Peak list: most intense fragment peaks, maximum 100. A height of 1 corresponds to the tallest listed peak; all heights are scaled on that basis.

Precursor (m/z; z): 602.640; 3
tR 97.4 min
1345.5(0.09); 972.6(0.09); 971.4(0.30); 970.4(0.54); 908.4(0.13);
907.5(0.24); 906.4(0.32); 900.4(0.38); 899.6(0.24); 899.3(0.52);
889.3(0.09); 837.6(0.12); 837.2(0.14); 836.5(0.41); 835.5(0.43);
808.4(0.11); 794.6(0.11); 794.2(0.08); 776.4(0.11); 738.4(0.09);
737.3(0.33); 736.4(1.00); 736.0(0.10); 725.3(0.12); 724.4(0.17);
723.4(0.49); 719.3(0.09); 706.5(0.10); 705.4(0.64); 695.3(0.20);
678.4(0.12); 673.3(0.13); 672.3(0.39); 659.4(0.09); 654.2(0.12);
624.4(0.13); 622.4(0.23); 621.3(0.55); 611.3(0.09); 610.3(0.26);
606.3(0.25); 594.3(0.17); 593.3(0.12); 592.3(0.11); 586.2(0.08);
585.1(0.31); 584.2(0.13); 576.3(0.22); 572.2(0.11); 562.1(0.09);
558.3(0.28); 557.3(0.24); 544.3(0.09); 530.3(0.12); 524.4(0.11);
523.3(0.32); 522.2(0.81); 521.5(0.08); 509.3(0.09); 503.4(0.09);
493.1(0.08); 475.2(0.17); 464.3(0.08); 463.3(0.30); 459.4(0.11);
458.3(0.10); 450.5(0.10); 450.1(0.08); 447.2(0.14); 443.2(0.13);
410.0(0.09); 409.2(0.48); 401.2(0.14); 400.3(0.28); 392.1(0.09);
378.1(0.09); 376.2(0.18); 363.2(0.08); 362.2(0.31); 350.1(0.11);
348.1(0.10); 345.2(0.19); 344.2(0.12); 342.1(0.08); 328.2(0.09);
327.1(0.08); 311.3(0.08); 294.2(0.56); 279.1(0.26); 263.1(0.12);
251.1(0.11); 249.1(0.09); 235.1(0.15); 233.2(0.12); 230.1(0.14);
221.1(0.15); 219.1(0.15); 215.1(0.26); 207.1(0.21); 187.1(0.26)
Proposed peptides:
1. ITFVDFLAYDVLDM[Oxidation]K [99%]
Modified residues: oxidation on M14
Elemental formula: C85H128N16O25S
Theoretical neutral mass: 1804.8957 Da
Matched intensity: 46%
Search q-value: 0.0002
Protein match: Glutathione S-transferase Mu 5 (GSTM5, P46439)
Residues: 153-167
Order not shown by the fragments: I1-T2, V4-D5, M14-K15
Peaks accounted for:
  736.4 y6+
  522.2 y4+
  705.4 b6-H2O+
  294.2 y2+
  621.3 y5+
  970.4 y8+
  899.3 y7+
  723.4 b6+
  409.2 y3+
  737.3 y6+ M+1
  523.3 y4+ M+1
  362.2 b3+
  971.4 y8+ M+1
  558.3 b5-H2O+
  215.1 b2+
  187.1 a2+
  622.4 y5+ M+1
  576.3 b5+
  695.3 a6+
  724.4 b6+ M+1
  443.2 b4-H2O+
  593.3 b10++
  344.2 b3-H2O+
  706.5 b6-H2O+ M+1
  450.5 y7++
  719.3 y6-NH3+
  311.3 y5++
  363.2 b3+ M+1

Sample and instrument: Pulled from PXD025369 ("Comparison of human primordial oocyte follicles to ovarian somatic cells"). The sample derives from Homo sapiens. The sample: clinical group: ovarian surgery patients. Proteins were digested with trypsin. Mass spectrometer: Orbitrap Eclipse. Fragmentation method: HCD. Fragment tolerance: 0.5 m/z.